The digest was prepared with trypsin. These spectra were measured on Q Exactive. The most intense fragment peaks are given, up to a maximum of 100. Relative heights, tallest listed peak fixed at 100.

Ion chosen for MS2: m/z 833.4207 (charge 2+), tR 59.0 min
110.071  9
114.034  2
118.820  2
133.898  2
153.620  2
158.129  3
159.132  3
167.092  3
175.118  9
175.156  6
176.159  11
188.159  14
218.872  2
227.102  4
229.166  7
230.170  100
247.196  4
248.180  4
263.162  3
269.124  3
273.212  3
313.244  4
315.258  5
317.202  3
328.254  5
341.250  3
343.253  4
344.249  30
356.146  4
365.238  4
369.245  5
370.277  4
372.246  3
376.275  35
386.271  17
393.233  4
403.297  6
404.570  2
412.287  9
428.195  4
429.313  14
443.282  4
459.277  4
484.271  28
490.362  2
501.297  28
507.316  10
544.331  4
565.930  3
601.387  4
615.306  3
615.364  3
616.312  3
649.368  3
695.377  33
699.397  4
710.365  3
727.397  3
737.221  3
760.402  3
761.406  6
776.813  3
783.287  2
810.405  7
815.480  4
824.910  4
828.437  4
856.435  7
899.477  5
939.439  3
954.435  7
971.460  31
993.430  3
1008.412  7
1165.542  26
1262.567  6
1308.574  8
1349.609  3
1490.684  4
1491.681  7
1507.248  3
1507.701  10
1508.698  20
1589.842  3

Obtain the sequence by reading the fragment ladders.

The precursor is at m/z 833.4207, its charge is 2+, and its neutral mass is 1664.827 Da.

The y series is read from the C-terminus and starts from water plus a proton (19.018):
y1 376.275: +357.257 = K(+229.16)
y2 507.316: +131.041 = M
y4 695.377: +188.061 = a gap consistent with G + M, or S + T
y5 810.405: +115.028 = D
y6 939.439: +129.034 = E
y8 1165.542: +226.103 = a gap consistent with E + P
Delta (MH+ - last y): 500.29 = a gap consistent with D + R, after taking off the terminal +229.16

The b ions, taken from the N-terminus, build up from a proton (1.007):
b1 386.271: +385.264 = R with the terminal +229.16
b2 501.297: +115.026 = D
b4 727.397: +226.100 = a gap consistent with E + P
b5 856.435: +129.038 = E
b6 971.460: +115.025 = D

These singly charged ions give only part of the sequence: (tmt)-RD{226.100}ED{188.061}MK(tmt).

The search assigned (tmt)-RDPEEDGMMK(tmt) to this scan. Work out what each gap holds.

Gap 226.100 -> PE (226.095)
Gap 188.061 -> GM (188.062)
The peptide's calculated mass is 1664.827 Da.

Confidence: 99%
Labelled peaks: 376.275 [y1], 507.316 [y2], 695.377 [y4], 810.405 [y5], 939.439 [y6], 1165.542 [y8], 386.271 [b1], 501.297 [b2], 727.397 [b4], 856.435 [b5], 971.460 [b6], 1262.567 [y9-H2O], 484.271 [b2-NH3], 710.365 [b4-NH3], 954.435 [b6-NH3], 699.397 [a4], 828.437 [a5], 824.910 [p-NH3(2+)], 356.146 [int. PEE], 230.170 [intact tag]